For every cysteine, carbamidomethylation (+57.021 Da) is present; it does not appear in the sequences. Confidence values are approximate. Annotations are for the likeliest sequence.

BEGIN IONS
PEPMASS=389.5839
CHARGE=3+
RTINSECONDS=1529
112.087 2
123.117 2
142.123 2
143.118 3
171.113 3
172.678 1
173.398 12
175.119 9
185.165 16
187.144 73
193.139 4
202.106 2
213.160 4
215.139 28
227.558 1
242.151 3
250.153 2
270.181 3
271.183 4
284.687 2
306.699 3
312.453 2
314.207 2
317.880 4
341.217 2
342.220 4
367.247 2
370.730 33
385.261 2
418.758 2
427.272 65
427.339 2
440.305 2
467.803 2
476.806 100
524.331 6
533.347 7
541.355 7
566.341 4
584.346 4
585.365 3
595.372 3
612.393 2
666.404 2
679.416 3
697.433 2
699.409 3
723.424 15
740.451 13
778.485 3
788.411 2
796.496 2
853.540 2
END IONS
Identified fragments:
112.087,imm(R-NH3)
143.118,internal IG-CO
171.113,internal IG
175.119,y1
185.165,internal LV-CO
187.144,a2
213.160,internal LV
215.139,b2
242.151,internal IGA
270.181,internal VIG
271.183,y4^2
306.699,y5^2
314.207,b3
341.217,internal VIGA
342.220,y6^2
367.247,internal PLR
370.730,y7^2
418.758,y8-NH3^2
427.272,y8^2
476.806,y9^2
524.331,y4-NH3
533.347,y10^2
541.355,y4
595.372,y5-NH3
612.393,y5
666.404,y6-NH3
723.424,y7-NH3
740.451,y7
853.540,y8
Peptide: TLVIGAAPLRR
Confidence in the match: 99%
Other possibilities: none
PTMs: none; Calculated monoisotopic mass: 1165.7295 Da; Error: +0.3 ppm; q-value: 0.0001; Protein's organism: Ferrimicrobium acidiphilum

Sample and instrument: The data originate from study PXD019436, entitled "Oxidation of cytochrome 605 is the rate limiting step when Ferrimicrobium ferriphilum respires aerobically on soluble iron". The sample analysed here came from Ferrimicrobium acidiphilum DSM 19497. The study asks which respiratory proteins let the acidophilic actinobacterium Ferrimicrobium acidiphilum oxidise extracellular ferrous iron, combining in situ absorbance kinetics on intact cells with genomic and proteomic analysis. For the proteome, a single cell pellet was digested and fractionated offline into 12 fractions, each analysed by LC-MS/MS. Recorded for this sample: run type: fraction series; strain: DSM 19497; material: cells; fraction: basic reverse phase fraction 11. Cleavage enzyme: trypsin. Instrument: Orbitrap Fusion; fragmentation: HCD.